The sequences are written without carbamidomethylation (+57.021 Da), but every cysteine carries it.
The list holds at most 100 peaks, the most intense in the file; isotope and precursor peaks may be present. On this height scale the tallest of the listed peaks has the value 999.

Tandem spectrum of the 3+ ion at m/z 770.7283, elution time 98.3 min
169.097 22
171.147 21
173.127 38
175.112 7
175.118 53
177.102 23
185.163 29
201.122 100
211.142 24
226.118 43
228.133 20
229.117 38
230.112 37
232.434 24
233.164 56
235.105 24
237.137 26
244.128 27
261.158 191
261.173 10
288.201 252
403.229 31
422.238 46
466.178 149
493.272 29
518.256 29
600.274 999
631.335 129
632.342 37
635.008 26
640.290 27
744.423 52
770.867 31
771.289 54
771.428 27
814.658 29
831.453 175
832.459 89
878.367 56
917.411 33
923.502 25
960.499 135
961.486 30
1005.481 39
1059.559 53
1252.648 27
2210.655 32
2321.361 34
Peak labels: 175.118 [y1 +R]; 288.201 [y2 +L]; 403.229 [y3 +D]; 518.256 [y4 +D]; 631.335 [y5 +L]; 744.423 [y6 +I]; 831.453 [y7 +S]; 960.499 [y8 +E]; 1059.559 [y9 +V]; 261.158 [b2 +FL]; 1005.481 [b9]; 233.164 [a2]; 632.342 [y5 M+1]; 832.459 [y7 M+1]
Peptide: FLLPASECSFVVESILDDLR, probability 99%
PTMs: only the fixed ones
Elemental formula: C104H164N24O33S
Monoisotopic mass: 2309.1613 Da
Matched intensity: 38%
Cleavages seen: 11 of 19
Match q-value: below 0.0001
Source protein: Protein transport protein SEC23 (PTTT1_LOCUS1677, A0A8J9RYP7)
Protein positions: 235-254
Measured neutral mass: 2309.163 Da
Residues whose order the peaks leave open: F1-L2, L3-S9, F10-V11

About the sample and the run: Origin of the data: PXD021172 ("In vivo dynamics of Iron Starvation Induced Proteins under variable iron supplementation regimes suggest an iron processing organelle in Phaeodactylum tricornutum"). Organism of origin: Phaeodactylum tricornutum. Recorded for this sample: material: cells. Protein digestion was performed with trypsin. The experiment used Q Exactive Plus as its mass spectrometer.